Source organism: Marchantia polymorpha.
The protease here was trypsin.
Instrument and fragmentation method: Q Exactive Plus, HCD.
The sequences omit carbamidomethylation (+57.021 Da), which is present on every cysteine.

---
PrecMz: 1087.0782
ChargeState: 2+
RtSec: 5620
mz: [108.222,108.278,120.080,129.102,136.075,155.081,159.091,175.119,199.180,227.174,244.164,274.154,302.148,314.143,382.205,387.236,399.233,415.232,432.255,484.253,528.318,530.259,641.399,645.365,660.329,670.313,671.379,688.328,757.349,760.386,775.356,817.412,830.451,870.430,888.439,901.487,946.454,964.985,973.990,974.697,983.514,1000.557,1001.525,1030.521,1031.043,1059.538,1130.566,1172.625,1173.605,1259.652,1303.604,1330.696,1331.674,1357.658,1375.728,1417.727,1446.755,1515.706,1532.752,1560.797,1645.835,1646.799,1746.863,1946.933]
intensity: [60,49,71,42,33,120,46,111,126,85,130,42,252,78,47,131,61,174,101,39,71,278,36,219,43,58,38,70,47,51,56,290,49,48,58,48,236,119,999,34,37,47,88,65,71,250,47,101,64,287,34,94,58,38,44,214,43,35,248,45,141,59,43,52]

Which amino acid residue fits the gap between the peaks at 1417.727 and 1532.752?
The spacing comes out at 115.025. That corresponds to aspartate (D), residue mass 115.027.

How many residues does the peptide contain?
Its length is 22 residues.

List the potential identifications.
{"ILPGFIDSASLLEGDGGVGSIR": "firm"}

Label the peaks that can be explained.
973.99 y20^2, 817.41 y9, 1259.65 y13, 530.26 int. PGFID, 302.15 int. PGF, 1059.54 y11, 1532.75 y16, 946.45 y10, 645.37 y7, 1417.73 y15, 415.23 y4-NH3, 1645.84 y17, 199.18 a2, 155.08 int. PG, 964.99 y20-H2O^2, 175.12 y1, 1172.63 y12, 432.26 y4, 1330.70 y14, 1001.53 b10, 227.17 b2, 120.08 imm(F), 528.32 b5, 1030.52 y21^2, 888.44 y18-NH3^2, 760.39 y8, 983.51 b10-H2O, 641.40 b6

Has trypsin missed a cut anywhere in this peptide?
Zero missed sites.

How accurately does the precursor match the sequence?
The error is -0.4 ppm, given a calculated m/z of 1087.0786.

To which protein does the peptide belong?
Bet v I/Major latex protein domain-containing protein (AXG93_1774s1350, A0A176W3I3), residues 35 to 56.